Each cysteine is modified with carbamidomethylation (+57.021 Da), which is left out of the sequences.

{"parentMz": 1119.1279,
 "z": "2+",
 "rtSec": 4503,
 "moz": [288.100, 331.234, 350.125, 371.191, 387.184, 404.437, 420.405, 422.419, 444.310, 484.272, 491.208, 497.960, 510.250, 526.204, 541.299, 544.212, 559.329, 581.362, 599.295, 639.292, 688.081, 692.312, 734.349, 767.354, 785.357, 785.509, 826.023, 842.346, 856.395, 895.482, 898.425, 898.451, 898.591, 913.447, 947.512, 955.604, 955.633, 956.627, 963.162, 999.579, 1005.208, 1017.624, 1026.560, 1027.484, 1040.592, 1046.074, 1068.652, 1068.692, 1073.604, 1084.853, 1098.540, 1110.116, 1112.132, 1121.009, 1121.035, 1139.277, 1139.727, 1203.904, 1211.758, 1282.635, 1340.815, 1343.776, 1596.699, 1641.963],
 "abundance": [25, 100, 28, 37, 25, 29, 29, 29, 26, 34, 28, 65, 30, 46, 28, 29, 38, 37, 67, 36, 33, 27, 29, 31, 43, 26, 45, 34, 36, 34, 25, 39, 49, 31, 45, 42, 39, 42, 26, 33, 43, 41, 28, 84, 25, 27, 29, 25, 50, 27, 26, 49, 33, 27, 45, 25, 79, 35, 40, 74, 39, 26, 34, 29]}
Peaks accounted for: y3 331.234; b3 371.191; y4 444.310; b4 484.272; b5 599.295; b6-NH3 639.292; b7-H2O 767.354; b7 785.357; y7 785.509; b8 898.451; y8 898.591; y9 955.633; b9 1027.484; y10 1068.692; b10 1098.540; parent-H2O^2 1110.116; y11 1139.727; b12 1282.635
Leading candidate: LQELDGELEAALGLLDIILAK
Probability correct: 0.99
Modified residues: none; Monoisotopic mass: 2236.2566 Da; Mass error: -6.9 ppm; Backbone bonds with an ion: 13 of 20; From protein: Stalled ribosome sensor GCN1 (GCN1, Q92616); Location: 848-868; Protein's organism: Homo sapiens; Precursor neutral mass: 2236.241 Da; Order not shown by the fragments: L1-E3, G6-E7, L15-I17, L19-K21

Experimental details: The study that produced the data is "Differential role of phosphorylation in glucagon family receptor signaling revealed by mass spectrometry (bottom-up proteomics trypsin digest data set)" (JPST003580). Material from Homo sapiens was analysed. Conditions of this sample: strain: FreeStyle 293-F; material: cells; treatment: vehicle (DMSO); time: 10 min. The protease here was trypsin.